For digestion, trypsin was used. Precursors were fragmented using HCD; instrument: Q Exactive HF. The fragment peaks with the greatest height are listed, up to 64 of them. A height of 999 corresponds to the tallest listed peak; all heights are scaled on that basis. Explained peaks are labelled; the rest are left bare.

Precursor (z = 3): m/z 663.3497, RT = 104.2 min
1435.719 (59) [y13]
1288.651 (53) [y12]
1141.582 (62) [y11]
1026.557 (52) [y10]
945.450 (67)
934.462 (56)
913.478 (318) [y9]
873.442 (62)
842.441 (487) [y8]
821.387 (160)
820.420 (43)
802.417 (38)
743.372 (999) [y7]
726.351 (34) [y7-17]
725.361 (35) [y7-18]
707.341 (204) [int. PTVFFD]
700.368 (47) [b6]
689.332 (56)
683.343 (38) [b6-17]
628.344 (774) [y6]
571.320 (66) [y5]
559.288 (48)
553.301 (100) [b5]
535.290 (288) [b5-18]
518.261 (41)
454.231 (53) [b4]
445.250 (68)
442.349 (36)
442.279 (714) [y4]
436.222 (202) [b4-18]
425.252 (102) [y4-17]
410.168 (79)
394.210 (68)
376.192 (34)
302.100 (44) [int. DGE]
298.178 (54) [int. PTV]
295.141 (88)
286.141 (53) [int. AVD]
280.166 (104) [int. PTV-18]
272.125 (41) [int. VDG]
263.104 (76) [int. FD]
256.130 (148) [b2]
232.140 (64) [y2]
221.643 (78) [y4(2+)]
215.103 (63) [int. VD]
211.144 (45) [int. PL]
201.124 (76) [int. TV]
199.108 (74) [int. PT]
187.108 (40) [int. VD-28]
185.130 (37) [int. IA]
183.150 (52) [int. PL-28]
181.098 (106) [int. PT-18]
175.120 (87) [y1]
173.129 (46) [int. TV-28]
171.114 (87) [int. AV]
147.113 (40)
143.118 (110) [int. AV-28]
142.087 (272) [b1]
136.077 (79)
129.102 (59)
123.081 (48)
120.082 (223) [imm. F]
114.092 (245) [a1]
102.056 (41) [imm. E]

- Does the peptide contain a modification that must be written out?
  Yes. To report: acetylation on the N-terminus.

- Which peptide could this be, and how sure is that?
  (+42.01)-VNPTVFFDIAVDGEPLGR
Probability: 99%

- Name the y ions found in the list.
  y1, y2, y4, y5, y6, y7, y8, y9, y10, y11, y12 and y13.

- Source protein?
  Peptidyl-prolyl cis-trans isomerase A (PPIA, P62937), residues 2 to 19.

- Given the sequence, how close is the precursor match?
  The computed m/z is 663.3423; the error is therefore +11.1 ppm.

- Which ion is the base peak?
  The signal at m/z 743.372 corresponds to y7, namely the last 7 residues (DGEPLGR), charge 1+.